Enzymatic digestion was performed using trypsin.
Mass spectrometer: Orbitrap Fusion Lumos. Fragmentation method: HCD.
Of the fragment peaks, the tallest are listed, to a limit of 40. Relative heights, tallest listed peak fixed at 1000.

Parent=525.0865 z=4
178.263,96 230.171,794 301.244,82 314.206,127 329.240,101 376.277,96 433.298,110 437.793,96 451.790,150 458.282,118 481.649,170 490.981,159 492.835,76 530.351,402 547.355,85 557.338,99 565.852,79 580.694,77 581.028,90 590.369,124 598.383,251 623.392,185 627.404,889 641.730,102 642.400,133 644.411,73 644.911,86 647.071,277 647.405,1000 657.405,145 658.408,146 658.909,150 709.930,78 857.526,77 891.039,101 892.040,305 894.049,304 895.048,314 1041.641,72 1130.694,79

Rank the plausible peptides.
(+229.16)-VESK(+229.16)PNK(+229.16)PPGK(+229.16) (very strong, 99%)

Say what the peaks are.
y4 = 627.404, whole tag = 230.171, y3 = 530.351, y7(2+) = 598.383, b7(3+) = 490.981, b4(2+) = 451.790, y4(2+) = 314.206, y10(3+) = 590.369, b2 = 458.282, y2 = 433.298, b1 = 329.240, b6(2+) = 557.338, y1 = 376.277, y9(3+) = 547.355, a1 = 301.244, y5(2+) = 492.835

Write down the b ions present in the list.
b1, b2, b4, b6 and b7.